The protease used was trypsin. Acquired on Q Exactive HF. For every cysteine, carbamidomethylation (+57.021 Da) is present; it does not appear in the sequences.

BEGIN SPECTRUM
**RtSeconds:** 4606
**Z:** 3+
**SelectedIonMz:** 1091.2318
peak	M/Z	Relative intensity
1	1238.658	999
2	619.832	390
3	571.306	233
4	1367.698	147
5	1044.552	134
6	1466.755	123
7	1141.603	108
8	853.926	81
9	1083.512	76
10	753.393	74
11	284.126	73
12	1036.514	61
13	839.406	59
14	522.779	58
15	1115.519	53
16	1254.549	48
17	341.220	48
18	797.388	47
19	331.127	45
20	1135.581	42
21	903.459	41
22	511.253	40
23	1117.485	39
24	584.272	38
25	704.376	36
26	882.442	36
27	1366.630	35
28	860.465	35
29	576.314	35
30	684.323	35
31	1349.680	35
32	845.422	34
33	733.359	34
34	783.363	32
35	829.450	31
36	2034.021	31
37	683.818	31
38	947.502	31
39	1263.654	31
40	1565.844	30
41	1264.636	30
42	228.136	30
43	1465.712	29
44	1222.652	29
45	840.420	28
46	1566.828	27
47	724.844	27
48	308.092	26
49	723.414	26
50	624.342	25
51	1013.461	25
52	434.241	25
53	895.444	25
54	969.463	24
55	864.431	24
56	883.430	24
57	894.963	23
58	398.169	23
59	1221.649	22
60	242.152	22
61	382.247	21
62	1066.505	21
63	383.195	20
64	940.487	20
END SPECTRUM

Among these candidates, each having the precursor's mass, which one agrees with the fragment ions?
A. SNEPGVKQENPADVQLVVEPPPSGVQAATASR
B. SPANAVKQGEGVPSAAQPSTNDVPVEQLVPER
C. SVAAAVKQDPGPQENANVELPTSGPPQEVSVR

A: SNEPGVKQENPADVQLVVEPPPSGVQAATASR. Compare the matched b and y ions: 27 for A, 2 for B and 2 for C.

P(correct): 99%
Identified fragments: {"internal VQ": 228.136, "internal QL": 242.152, "internal EPG": 284.126, "b3": 331.127, "internal VQL": 341.220, "internal PGVK": 382.247, "internal EPGV": 383.195, "internal NEPG": 398.169, "y4": 434.241, "internal PADVQ": 511.253, "y11^2": 522.779, "y12^2": 571.306, "y6": 576.314, "b6": 584.272, "y13^2": 619.832, "internal PADVQL": 624.342, "b13^2": 683.818, "b13^2 iso1": 684.323, "y7": 704.376, "b14-NH3^2": 724.844, "b14^2": 733.359, "b15^2": 797.388, "b8": 840.420, "b16-NH3^2": 845.422, "b16^2": 853.926, "y9": 860.465, "b17^2": 903.459, "y10": 947.502, "b9": 969.463, "y11": 1044.552, "b10": 1083.512, "y12": 1141.603, "y13-NH3": 1221.649, "y13-NH3 iso1": 1222.652, "y13": 1238.658, "y14-H2O": 1349.680, "b13": 1366.630, "y14": 1367.698, "b14": 1465.712, "y15": 1466.755, "y16": 1565.844, "b19": 2034.021}